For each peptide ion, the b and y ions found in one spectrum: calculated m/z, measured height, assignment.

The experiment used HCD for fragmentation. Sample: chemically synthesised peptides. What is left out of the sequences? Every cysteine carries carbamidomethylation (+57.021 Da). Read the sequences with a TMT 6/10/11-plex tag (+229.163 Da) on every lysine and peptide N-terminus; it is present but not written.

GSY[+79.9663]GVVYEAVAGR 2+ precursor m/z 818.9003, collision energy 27
```text
[473.283,999] "y5"
[872.412,739] "b6"
[303.178,539] "y3"
[1164.518,470] "b8"
[175.119,450] "y1"
[287.192,440] "b1"
[765.389,430] "y7"
[773.343,400] "b5"
[232.140,280] "y2"
[602.326,240] "y6"
[1235.555,240] "b9"
[402.246,230] "y4"
[1462.682,210] "b12"
[1035.475,190] "b7"
[374.224,180] "b2"
[864.457,180] "y8"
[617.253,130] "b3"
[1350.609,130] "y12"
[674.275,110] "b4"
```

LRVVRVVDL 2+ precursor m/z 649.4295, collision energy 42
```text
[583.882,999] "b8²⁺"
[427.300,710] "b5²⁺"
[526.369,400] "b7²⁺"
[247.129,189] "y2"
[476.835,189] "b6²⁺"
[343.254,133] "b1"
[499.355,122] "b2"
[697.492,111] "b4"
[132.102,100] "y1"
[799.504,100] "y7"
[478.306,44] "y8²⁺"
[598.424,44] "b3"
[601.367,44] "y5"
[700.435,44] "y6"
[349.250,33] "b4²⁺"
[853.593,22] "b5"
[346.197,11] "y3"
```

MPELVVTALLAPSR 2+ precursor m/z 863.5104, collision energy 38
```text
[361.211,999] "b1"
[1365.810,609] "y13"
[799.459,160] "b5"
[700.390,150] "b4"
[359.204,140] "y3"
[587.306,140] "b3"
[927.562,140] "y9"
[828.494,120] "y8"
[175.119,110] "y1"
[1026.631,110] "y10"
[1139.715,110] "y11"
[430.241,90] "y4"
[727.446,70] "y7"
[898.527,70] "b6"
[543.325,60] "y5"
[1070.612,60] "b8"
[1183.696,60] "b9"
[656.409,40] "y6"
[1268.757,40] "y12"
[999.575,30] "b7"
[1296.780,30] "b10"
[1367.817,30] "b11"
[458.263,20] "b2"
[1551.902,10] "b13"
```

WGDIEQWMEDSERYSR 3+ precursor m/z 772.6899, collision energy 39
```text
[399.199,999] "y6²⁺"
[588.298,889] "b3"
[830.425,430] "b5"
[175.119,400] "y1"
[864.886,380] "y13²⁺"
[958.483,380] "b6"
[701.382,360] "b4"
[291.161,250] "y4²⁺"
[456.712,220] "y7²⁺"
[416.250,200] "b1"
[425.214,190] "y3"
[743.823,180] "y11²⁺"
[797.390,140] "y6"
[1071.475,130] "b15²⁺"
[262.151,110] "y2"
[950.910,110] "y15²⁺"
[679.793,90] "y10²⁺"
[473.271,70] "b2"
[581.315,60] "y4"
[586.754,50] "y9²⁺"
[1144.562,50] "b7"
[355.683,40] "y5²⁺"
[912.417,40] "y7"
[808.344,30] "y12²⁺"
[1172.500,20] "y9"
```

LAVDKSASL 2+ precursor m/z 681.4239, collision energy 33
```text
[628.387,999] "b4"
[572.361,939] "b7²⁺"
[734.461,929] "y5"
[615.877,849] "b8²⁺"
[343.254,729] "b1"
[1019.593,549] "y8"
[414.291,430] "b2"
[536.842,430] "b6²⁺"
[513.360,300] "b3"
[493.326,280] "b5²⁺"
[849.488,240] "y6"
[948.556,220] "y7"
[219.134,30] "y2"
```

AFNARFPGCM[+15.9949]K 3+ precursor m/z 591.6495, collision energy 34
```text
[395.232,999] "b5²⁺"
[419.212,522] "y5²⁺"
[301.207,400] "b1"
[562.319,344] "b3"
[376.276,322] "y1"
[468.766,233] "b6²⁺"
[448.276,211] "b2"
[633.356,189] "b4"
[837.416,178] "y5"
[625.819,111] "b9²⁺"
[736.871,111] "y10²⁺"
[492.746,89] "y6²⁺"
[545.803,67] "b8²⁺"
[342.175,55] "y3²⁺"
[523.311,44] "y2"
[663.336,33] "y9²⁺"
[683.342,33] "y3"
[984.484,33] "y6"
[1397.666,33] "b10"
[606.315,22] "y8²⁺"
[789.457,22] "b5"
```

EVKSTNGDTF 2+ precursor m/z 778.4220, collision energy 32
```text
[645.359,999] "b8²⁺"
[695.883,190] "b9²⁺"
[559.335,100] "b6²⁺"
[359.213,90] "b1"
[1197.631,60] "y9"
[458.281,50] "b2"
[502.313,50] "b5²⁺"
[587.845,50] "b7²⁺"
[815.539,40] "b3"
[1098.563,40] "y8"
[1289.710,20] "b8"
[166.086,10] "y1"
[267.134,10] "y2"
[902.571,10] "b4"
[1003.619,10] "b5"
[1117.662,10] "b6"
```

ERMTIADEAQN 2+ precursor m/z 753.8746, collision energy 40
```text
[523.779,999] "b7²⁺"
[588.300,340] "b8²⁺"
[1046.550,230] "b7"
[1175.593,100] "b8"
[623.819,90] "b9²⁺"
[133.061,80] "y1"
[466.265,70] "b6²⁺"
[359.213,60] "b1"
[430.747,40] "b5²⁺"
[515.314,40] "b2"
[687.848,40] "b10²⁺"
[261.119,30] "y2"
[747.402,30] "b4"
[860.486,30] "b5"
[931.523,30] "b6"
[1246.630,20] "b9"
```

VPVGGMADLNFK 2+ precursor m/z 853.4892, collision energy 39
```text
[329.239,999] "b1"
[376.276,440] "y1"
[523.344,380] "y2"
[750.471,350] "y4"
[637.387,320] "y3"
[1377.740,190] "y11"
[1181.619,160] "y9"
[956.507,140] "b8"
[865.498,130] "y5"
[936.535,110] "y6"
[426.291,100] "b2"
[639.403,80] "b5"
[525.360,70] "b3"
[1124.597,50] "y8"
[582.381,40] "b4"
[770.443,40] "b6"
[1280.687,40] "y10"
[1067.576,30] "y7"
[1183.634,30] "b10"
[1069.591,20] "b9"
[841.480,10] "b7"
```